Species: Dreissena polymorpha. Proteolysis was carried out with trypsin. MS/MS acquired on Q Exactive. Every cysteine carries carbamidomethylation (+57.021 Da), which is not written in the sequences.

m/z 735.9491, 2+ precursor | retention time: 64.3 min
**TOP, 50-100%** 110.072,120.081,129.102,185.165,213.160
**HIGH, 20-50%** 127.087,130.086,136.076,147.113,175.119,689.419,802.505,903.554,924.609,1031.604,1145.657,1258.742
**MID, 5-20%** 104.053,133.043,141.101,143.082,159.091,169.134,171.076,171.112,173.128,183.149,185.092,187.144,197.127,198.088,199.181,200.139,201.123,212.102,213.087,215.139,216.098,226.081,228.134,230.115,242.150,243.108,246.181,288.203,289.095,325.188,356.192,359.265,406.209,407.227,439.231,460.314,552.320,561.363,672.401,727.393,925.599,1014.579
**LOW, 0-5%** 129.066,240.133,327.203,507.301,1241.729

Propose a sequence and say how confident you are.
LVLNQTIQTTLVK
Confidence: confident, 99%
Competing matches: none

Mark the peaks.
147.11 is y1+, 246.18 is y2+, 359.27 is y3+, 460.31 is y4+, 561.36 is y5+, 689.42 is y6+, 802.51 is y7+, 903.55 is y8+, 1031.60 is y9+, 1145.66 is y10+, 1258.74 is y11+, 213.16 is b2+, 129.10 is y1-H2O+, 130.09 is y1-NH3+, 672.40 is y6-NH3+, 1014.58 is y9-NH3+, 507.30 is y9-H2O++, 185.17 is a2+, 187.14 is internal-TI-CO, 197.13 is internal-TI-H2O, 200.14 is internal-LN-CO, 212.10 is internal-QT-H2O, 215.14 is internal-TI, 228.13 is internal-LN, 230.12 is internal-QT, 242.15 is internal-IQ, 243.11 is internal-NQ, 327.20 is internal-VLN, 356.19 is internal-LNQ

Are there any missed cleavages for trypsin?
It has none.